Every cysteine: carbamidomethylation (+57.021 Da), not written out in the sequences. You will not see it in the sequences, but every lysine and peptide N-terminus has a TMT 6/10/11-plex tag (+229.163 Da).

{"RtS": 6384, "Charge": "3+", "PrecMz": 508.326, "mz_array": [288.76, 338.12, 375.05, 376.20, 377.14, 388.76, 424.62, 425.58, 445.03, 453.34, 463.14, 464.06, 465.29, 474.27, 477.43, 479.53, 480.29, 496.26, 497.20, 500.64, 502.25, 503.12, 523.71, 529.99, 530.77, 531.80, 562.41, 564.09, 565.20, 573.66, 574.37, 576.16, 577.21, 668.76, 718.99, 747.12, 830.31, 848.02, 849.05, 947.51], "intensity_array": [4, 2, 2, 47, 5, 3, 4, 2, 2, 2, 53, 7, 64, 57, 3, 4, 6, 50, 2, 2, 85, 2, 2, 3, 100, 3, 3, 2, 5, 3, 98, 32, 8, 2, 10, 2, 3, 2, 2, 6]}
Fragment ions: 288.76 is y3(2+), 338.12 is y4(2+), 376.20 is y1, 377.14 is y1 isotope, 388.76 is y5(2+), 424.62 is b5(2+), 453.34 is b2-H2O, 463.14 is y2, 464.06 is y2 isotope, 465.29 is b6-H2O(2+), 474.27 is b6(2+), 502.25 is precursor-H2O(3+), 530.77 is b7(2+), 565.20 is b8-H2O(2+), 574.37 is b8(2+), 576.16 is y3, 577.21 is y3 isotope, 830.31 is b5-H2O, 947.51 is b6
Proposed sequence: QLYLTVLSK 70% / KTCVLSK 25%
More than one sequence is compatible with the scan.
Precursor neutral mass: 1521.956 Da

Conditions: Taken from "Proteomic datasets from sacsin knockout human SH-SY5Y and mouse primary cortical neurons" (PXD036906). organism=Mus musculus. Protease: trypsin. Fragmentation used: CID. Fragments were measured at unit resolution, so match them within 0.5 m/z.